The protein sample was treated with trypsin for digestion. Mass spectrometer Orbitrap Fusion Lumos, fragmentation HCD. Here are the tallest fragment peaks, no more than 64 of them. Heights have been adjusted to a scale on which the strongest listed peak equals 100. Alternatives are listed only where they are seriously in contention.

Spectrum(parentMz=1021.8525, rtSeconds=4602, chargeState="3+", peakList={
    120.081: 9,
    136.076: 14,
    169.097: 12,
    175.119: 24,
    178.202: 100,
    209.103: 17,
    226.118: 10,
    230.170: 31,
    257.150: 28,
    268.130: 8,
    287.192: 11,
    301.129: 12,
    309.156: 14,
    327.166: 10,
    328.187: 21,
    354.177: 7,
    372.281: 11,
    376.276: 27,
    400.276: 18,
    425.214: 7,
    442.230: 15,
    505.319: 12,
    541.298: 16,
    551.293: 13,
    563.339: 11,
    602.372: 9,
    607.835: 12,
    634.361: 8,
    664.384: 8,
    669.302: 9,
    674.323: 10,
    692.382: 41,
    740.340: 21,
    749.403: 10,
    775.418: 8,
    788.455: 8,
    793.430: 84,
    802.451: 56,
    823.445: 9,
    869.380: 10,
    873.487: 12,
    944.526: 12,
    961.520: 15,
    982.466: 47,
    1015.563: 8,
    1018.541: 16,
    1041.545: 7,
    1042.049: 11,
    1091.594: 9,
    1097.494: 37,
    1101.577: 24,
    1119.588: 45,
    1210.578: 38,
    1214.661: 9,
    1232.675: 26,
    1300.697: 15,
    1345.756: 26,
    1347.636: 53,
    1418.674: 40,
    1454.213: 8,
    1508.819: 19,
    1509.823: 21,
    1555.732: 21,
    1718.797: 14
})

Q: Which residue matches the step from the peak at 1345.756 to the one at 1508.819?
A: Here the gap is 163.063, a match for tyrosine (Y) with its residue mass of 163.063.

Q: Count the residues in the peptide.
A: A total of 25 residues.

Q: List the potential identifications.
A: [+229.1629]-GIYETPAGTILYHAHLDIEAFTMDR
Chance of being right: 0.99
Alternative assignments: none in contention

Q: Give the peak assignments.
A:
m/z 120.081: immonium F
m/z 136.076: immonium Y
m/z 169.097: internal-PA
m/z 175.119: y_1
m/z 209.103: internal-HA
m/z 226.118: internal-PAG
m/z 230.170: intact tag
m/z 287.192: b_1
m/z 301.129: internal-YH
m/z 327.166: internal-TPAG
m/z 372.281: a_2
m/z 400.276: b_2
m/z 563.339: b_3
m/z 664.384: a_4
m/z 669.302: y_5
m/z 674.323: y_11++
m/z 692.382: b_4
m/z 740.340: y_6
m/z 775.418: b_5-H2O
m/z 793.430: b_5
m/z 823.445: b_13++
m/z 869.380: y_7
m/z 961.520: b_7
m/z 982.466: y_8
m/z 1018.541: b_8
m/z 1041.545: b_17++
m/z 1042.049: b_17++ 13C
m/z 1091.594: a_9
m/z 1097.494: y_9
m/z 1101.577: b_9-H2O
m/z 1119.588: b_9
m/z 1210.578: y_10
m/z 1214.661: b_10-H2O
m/z 1232.675: b_10
m/z 1345.756: b_11
m/z 1347.636: y_11
m/z 1418.674: y_12
m/z 1508.819: b_12
m/z 1509.823: b_12 13C
m/z 1555.732: y_13
m/z 1718.797: y_14

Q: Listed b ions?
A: b1, b2, b3, b4, b5, b7, b8, b9, b10, b11, b12, b13 and b17.

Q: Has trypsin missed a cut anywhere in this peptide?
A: No site was missed.

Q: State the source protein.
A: Argininosuccinate synthase (Ass1, P16460), residues 280 to 304.